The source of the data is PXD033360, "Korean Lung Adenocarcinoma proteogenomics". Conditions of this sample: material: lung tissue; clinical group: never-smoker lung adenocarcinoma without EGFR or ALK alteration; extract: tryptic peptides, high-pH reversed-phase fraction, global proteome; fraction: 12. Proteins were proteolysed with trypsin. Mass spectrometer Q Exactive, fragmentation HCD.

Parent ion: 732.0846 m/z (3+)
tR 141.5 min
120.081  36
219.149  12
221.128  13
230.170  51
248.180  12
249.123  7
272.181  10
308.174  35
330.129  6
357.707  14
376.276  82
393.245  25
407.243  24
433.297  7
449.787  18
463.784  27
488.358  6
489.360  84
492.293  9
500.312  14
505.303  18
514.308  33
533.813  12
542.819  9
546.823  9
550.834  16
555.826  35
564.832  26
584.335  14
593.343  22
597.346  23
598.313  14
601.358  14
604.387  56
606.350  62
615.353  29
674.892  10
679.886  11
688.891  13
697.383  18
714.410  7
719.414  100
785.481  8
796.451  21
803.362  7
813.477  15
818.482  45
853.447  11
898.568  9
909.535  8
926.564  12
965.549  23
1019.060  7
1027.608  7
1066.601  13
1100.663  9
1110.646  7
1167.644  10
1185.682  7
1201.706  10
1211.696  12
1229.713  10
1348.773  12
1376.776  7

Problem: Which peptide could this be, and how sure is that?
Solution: (+229.16)-NRDVVLTTTFVDDIK(+229.16), probability 99%

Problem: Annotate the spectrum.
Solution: imm. F at 120.081; TF-CO internal at 221.128; cleaved tag at 230.170; TF internal at 249.123; b3^2 at 308.174; VDD internal at 330.129; b4^2 at 357.707; y1 at 376.276; b5^2 at 407.243; b6^2 at 463.784; y2 at 489.360; b2 at 500.312; b7-H2O^2 at 505.303; b7^2 at 514.308; b8-H2O^2 at 555.826; b8^2 at 564.832; b3-NH3 at 598.313; y3 at 604.387; b9-H2O^2 at 606.350; b10-H2O^2 at 679.886; b10^2 at 688.891; b4-NH3 at 697.383; b4 at 714.410; y4 at 719.414; a5 at 785.481; b5-NH3 at 796.451; b5 at 813.477; y5 at 818.482; b13^2 at 853.447; a6 at 898.568; b6-NH3 at 909.535; b6 at 926.564; y6 at 965.549; b7 at 1027.608; y7 at 1066.601; b8-H2O at 1110.646; y8 at 1167.644; a9 at 1201.706; b9-H2O at 1211.696; b9 at 1229.713; a10 at 1348.773; b10 at 1376.776

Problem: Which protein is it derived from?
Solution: Complement component C9 (C9, P02748), residues 310 to 324.

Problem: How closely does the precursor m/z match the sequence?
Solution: The calculated m/z comes out at 732.0876, for an error of -4.1 ppm.

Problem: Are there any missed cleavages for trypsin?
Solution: 1 missed: after R2.

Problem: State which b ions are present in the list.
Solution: b2, b3, b4, b5, b6, b7, b8, b9, b10 and b13.